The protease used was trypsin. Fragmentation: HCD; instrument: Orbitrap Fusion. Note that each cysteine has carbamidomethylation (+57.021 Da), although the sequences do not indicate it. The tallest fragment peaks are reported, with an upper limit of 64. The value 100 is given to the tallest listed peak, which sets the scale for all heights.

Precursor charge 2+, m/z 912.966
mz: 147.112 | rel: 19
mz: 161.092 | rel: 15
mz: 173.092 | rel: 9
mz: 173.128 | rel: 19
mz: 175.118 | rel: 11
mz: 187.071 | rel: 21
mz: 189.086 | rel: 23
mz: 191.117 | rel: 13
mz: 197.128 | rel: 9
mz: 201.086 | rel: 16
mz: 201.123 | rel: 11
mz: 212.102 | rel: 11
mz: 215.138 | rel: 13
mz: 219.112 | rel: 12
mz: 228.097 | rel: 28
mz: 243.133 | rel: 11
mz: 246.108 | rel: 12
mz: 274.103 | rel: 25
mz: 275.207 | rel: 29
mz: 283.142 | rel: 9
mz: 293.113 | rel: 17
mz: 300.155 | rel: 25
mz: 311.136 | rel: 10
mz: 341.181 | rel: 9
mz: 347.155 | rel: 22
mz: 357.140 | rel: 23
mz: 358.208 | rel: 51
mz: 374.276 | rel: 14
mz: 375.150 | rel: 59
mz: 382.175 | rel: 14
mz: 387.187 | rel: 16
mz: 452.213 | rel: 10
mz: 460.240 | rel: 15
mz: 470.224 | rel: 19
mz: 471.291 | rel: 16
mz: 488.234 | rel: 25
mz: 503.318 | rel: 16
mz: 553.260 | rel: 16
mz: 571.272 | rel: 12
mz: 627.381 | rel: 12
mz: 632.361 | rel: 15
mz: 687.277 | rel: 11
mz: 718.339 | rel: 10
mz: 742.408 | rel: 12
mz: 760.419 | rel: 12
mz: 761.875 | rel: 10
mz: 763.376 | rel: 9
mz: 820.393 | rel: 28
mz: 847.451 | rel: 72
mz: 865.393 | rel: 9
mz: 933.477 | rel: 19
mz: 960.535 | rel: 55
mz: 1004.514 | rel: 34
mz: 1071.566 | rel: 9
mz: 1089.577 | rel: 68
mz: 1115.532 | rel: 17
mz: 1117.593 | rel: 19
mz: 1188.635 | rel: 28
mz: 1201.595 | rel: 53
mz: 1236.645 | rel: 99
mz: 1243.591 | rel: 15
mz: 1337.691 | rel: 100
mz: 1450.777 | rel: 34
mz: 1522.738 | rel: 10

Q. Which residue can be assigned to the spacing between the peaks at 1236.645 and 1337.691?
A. The peaks are 101.046 apart, matching threonine (T) with residue mass 101.048.

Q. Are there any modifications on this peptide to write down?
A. Negative.

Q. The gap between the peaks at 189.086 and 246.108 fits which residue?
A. Difference 57.022, in line with glycine (G) (residue mass 57.021).

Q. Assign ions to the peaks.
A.
- y1+ +K, 147.112
- y2+ +K, 275.207
- y3+ +V, 374.276
- y4+ +E, 503.318
- y5+ +E, 632.361
- y6+ +Q, 760.419
- y7+ +S, 847.451
- y8+ +I, 960.535
- y9+ +E, 1089.577
- y10+ +F, 1236.645
- y11+ +T, 1337.691
- y12+ +L, 1450.777
- b2+ +TS, 189.086
- b3+ +G, 246.108
- b4+ +E, 375.150
- b5+ +L, 488.234
- b8+ +TFE, 865.393
- y6-H2O+, 742.408
- y9-H2O+, 1071.566
- b3-H2O+, 228.097
- b4-H2O+, 357.140
- b5-H2O+, 470.224
- b6-H2O+, 571.272
- b7-H2O+, 718.339
- a2+, 161.092
- a4+, 347.155
- a5+, 460.240
- internal-IS-CO, 173.128
- internal-GE, 187.071
- internal-LT-H2O, 197.128
- internal-IS, 201.123
- internal-LT, 215.138
- internal-EL, 243.133
- internal-SGE, 274.103
- internal-GEL, 300.155
- internal-SGEL, 387.187

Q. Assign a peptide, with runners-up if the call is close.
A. TSGELTFEISQEEVKK - almost certain